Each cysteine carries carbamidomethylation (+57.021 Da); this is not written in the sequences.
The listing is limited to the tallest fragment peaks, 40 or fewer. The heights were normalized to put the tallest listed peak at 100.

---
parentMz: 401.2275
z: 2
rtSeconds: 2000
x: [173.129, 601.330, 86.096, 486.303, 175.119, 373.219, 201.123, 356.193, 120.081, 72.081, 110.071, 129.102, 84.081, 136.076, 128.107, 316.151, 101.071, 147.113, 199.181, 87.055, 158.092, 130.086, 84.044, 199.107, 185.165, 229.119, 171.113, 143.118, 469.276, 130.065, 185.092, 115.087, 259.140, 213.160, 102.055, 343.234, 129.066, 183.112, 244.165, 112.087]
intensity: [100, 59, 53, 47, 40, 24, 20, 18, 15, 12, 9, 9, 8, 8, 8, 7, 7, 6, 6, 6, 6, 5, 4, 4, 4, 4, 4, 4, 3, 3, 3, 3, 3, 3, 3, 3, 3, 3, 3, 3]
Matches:
#1 SIDLPTR	good
Modified residues: none | Elemental formula: C34H60N10O12 | Theoretical neutral mass: 800.4392 Da | Precursor mass error: +1.5 ppm | Matched intensity: 75% | Backbone bonds with an ion: 4 of 6 | From protein: WD domain, G-beta repeat-containing protein (TGME49_214200, S8ET28) | Residues: 498-504 | Species: Toxoplasma gondii | Neutral mass: 800.440 Da | Residues the ladder does not order: S1-I2, P5-T6
Ion assignments: 86.096 = imm. L/I, 112.087 = imm. R-NH3, 158.092 = y1-NH3, 171.113 = internal-PT-CO, 173.129 = a2, 175.119 = y1, 183.112 = b2-H2O, 199.107 = internal-PT, 201.123 = b2, 229.119 = internal-ID, 259.140 = y2-NH3, 316.151 = b3, 356.193 = y3-NH3, 373.219 = y3, 469.276 = y4-NH3, 486.303 = y4, 601.330 = y5

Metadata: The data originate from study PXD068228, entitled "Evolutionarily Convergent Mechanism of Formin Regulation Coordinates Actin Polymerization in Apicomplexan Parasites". Derived from Toxoplasma gondii ME49. Sample details: strain: ME49; extract: in-gel tryptic digest. The sample was digested using trypsin. MS instrument: Orbitrap Eclipse.